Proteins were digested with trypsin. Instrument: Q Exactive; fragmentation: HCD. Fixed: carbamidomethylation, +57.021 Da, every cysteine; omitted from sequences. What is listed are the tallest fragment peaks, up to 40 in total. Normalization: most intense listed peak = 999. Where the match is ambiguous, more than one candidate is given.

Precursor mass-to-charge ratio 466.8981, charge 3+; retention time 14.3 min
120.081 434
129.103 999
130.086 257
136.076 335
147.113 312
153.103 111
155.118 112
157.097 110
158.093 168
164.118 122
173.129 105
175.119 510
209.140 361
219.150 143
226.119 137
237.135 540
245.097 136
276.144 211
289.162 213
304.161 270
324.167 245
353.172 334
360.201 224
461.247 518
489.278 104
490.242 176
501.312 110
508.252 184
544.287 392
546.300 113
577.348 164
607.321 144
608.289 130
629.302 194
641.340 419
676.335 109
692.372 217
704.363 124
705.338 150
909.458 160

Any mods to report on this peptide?
Yes (oxidation on M9).

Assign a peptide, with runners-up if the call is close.
* HVSPSVSPM(ox)TAGGR (prob. 0.99)

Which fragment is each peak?
237.14: b2 | 461.25: y5 | 175.12: y1 | 641.34: y7-CH4SO | 544.29: y6-CH4SO | 209.14: a2 | 353.17: y7(2+) | 304.16: b6(2+) | 324.17: b3 | 360.20: y4 | 289.16: y3 | 508.25: b5 | 490.24: b5-H2O | 158.09: y1-NH3 | 705.34: y7 | 607.32: b6 | 245.10: internal-PM(ox) | 608.29: y6

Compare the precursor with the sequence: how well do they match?
+0.2 ppm, based on a calculated m/z of 466.8980.

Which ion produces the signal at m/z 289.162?
Ion y3 is the peak at m/z 289.162: the last 3 residues (GGR), charge 1+.